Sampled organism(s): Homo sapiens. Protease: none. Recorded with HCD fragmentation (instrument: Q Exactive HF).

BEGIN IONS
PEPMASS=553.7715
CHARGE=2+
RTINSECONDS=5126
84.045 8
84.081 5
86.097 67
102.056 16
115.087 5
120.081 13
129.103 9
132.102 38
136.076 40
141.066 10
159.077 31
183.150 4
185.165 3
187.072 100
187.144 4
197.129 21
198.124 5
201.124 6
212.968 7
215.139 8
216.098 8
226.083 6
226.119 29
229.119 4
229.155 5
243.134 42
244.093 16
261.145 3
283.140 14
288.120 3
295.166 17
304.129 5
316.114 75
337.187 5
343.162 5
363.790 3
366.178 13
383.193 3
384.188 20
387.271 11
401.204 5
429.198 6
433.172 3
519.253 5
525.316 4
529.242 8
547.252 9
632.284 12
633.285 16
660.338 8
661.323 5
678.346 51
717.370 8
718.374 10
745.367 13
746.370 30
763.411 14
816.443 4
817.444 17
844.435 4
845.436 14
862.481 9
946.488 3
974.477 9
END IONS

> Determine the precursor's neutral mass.
1105.528 Da = 2 × (m/z − 1.00728).

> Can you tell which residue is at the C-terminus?
Leucine or isoleucine [L/I].

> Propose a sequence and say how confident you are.
#1 GEEIPQGTYL (confidence 0.98)

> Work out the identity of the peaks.
84.045 Imm-E-H2O
86.097 Imm-L/I
102.056 Imm-E
132.102 y1
136.076 Imm-Y
159.077 a2
187.072 b2
198.124 PQ-CO internal
215.139 EI-CO internal
226.119 PQ internal
243.134 EI internal
283.140 PQG internal
288.120 a3
295.166 y2
316.114 b3
384.188 PQGT internal
401.204 a4
429.198 b4
547.252 PQGTY internal
660.338 y6-H2O
661.323 y6-NH3
678.346 y6
Probable co-eluting peptide: NEVFNDVRL (2+), giving b2 244.093, b3 343.162, y3 387.271, y6 763.411, y7 862.481, b8 974.477